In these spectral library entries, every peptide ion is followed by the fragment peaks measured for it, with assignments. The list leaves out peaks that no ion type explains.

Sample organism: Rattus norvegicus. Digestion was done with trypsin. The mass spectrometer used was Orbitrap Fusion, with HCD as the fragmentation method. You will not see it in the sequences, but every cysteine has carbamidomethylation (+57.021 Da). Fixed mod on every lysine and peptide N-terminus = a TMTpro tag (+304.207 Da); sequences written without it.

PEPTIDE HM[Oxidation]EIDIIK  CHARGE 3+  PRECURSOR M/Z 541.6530
201.123=7 "int. ID-CO", 221.640=52 "b1++",
229.118=3 "int. ID", 249.090=5 "int. M[Oxidation]E-CO",
259.075=4 "int. M[Oxidation]E-H2O", 277.085=8 "int. M[Oxidation]E",
295.158=79 "b2++", 305.214=17 "cleaved tag",
359.679=100 "b3++", 390.170=3 "int. M[Oxidation]EI",
414.278=20 "a1", 416.221=9 "b4++",
442.273=79 "b1", 451.320=87 "y1",
464.729=5 "b5-H2O++", 473.735=56 "b5++",
505.196=4 "int. M[Oxidation]EID", 525.310=8 "b2-CH4SO",
564.404=54 "y2", 589.309=6 "b2",
654.353=9 "b3-CH4SO", 677.488=15 "y3",
718.351=5 "b3", 792.515=21 "y4",
882.464=8 "b5-CH4SO", 905.598=3 "y5",
946.462=6 "b5"
Assignment confidence: firm

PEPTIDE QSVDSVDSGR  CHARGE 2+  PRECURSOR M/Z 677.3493
158.092=11 "y1-NH3", 175.119=18 "y1",
215.114=5 "y2-NH3", 232.140=4 "y2",
284.124=2 "int. SVD-H2O", 301.161=2 "y3-H2O",
302.134=2 "int. SVD", 302.146=8 "y3-NH3",
305.214=9 "cleaved tag", 319.172=100 "y3",
405.278=6 "a1", 417.173=5 "y4-NH3",
433.273=13 "b1", 434.199=5 "y4",
492.310=2 "a2", 520.304=7 "b2",
619.373=6 "b3", 620.299=53 "y6",
668.344=4 "precursor-H2O++", 668.838=3 "precursor-NH3++",
718.299=2 "y7-NH3", 734.400=16 "b4",
735.326=4 "y7", 803.421=2 "b5-H2O",
821.432=8 "b5", 834.395=3 "y8",
892.506=3 "a6", 920.501=2 "b6",
921.426=9 "y9", 1035.526=10 "b7"
Assignment confidence: firm